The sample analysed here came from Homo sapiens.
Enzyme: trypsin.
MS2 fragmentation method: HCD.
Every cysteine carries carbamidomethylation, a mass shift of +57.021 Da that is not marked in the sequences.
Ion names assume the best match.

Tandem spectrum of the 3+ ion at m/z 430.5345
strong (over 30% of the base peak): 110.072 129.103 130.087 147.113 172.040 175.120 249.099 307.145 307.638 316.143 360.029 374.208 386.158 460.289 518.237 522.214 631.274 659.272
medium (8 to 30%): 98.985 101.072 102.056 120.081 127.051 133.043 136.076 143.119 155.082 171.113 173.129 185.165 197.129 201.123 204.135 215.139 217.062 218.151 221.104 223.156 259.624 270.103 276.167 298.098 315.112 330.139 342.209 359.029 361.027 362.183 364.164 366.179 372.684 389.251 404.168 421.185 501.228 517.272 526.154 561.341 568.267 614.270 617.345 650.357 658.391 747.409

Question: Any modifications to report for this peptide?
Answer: Yes, list cyclisation to pyroglutamate on the N-terminus.

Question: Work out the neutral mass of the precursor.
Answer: Multiplying (m/z − 1.00728) by 3 gives a neutral mass of 1288.582 Da.

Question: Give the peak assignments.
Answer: 101.072 = imm. Q; 110.072 = imm. H; 129.103 = y1-H2O; 130.087 = y1-NH3; 133.043 = imm. C(cam); 147.113 = y1; 204.135 = y2; 221.104 = a2; 249.099 = b2; 259.624 = y5²⁺; 315.112 = internal-PGC; 330.139 = b5²⁺; 362.183 = b3; 364.164 = y3; 421.185 = y4; 518.237 = y5; 522.214 = b4; 631.274 = a5; 659.272 = b5

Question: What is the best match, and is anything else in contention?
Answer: [Gln->pyro-Glu]-QHICHIPGCGK
Conf.: 99%
Lower-ranked matches: n/a
Probably co-isolated: EHHIDPTAITR, charge 3, m/z 430.56; its peaks: 175.120 = y1; 276.167 = y2; 389.251 = y3; 404.168 = b3; 460.289 = y4; 658.391 = y6